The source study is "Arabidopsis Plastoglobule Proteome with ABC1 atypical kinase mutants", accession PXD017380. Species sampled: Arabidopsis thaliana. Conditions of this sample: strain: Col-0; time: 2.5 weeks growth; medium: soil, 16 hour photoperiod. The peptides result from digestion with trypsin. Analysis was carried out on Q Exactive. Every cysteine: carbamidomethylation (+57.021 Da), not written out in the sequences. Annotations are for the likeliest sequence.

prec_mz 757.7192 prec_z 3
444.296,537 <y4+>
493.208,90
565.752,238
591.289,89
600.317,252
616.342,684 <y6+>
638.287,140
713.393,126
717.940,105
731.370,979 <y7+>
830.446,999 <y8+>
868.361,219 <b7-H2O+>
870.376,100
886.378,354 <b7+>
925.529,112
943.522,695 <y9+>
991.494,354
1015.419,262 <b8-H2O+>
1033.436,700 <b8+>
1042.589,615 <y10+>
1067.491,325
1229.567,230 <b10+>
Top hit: M[+31.9898]PTFFETFPVVLVDGDGIVR
Probability: 35%
Measured neutral mass: 2270.136 Da